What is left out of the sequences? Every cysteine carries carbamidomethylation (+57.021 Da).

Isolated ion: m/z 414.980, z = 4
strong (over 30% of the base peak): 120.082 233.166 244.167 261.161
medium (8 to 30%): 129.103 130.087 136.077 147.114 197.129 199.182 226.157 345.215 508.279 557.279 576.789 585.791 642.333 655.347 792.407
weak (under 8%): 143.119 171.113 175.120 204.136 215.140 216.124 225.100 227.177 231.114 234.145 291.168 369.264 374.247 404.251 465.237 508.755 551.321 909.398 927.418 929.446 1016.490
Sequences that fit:
  IFLLGPSHHFYTPK	99%
Theoretical neutral mass: 1655.8824 Da
Matched intensity: 86%
Cleavages seen: 12 of 13
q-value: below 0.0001
Observed mass: 1655.891 Da
Peak assignments:
m/z 120.08: immonium F
m/z 129.10: y1-H2O
m/z 130.09: y1-NH3
m/z 136.08: immonium Y
m/z 143.12: internal-LG-CO
m/z 147.11: y1
m/z 171.11: internal-LG
m/z 199.18: internal-LL-CO
m/z 225.10: internal-SH
m/z 226.16: y2-H2O
m/z 227.18: internal-LL
m/z 233.17: a2
m/z 244.17: y2
m/z 261.16: b2
m/z 345.22: y3
m/z 374.25: b3
m/z 465.24: y7^2
m/z 508.28: y4
m/z 508.76: y8^2
m/z 557.28: y9^2
m/z 576.79: y10-H2O^2
m/z 585.79: y10^2
m/z 642.33: y11^2
m/z 655.35: y5
m/z 792.41: y6

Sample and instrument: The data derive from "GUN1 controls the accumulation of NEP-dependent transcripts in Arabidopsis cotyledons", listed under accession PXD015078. The sample is from Arabidopsis thaliana. Recorded for this sample: strain: Col-0; genotype: wild type; material: seedlings (cotyledons); treatment: lincomycin; time: 6 days after sowing; extract: soluble protein fraction. Digestion enzyme: trypsin. Instrument for these spectra: Q Exactive.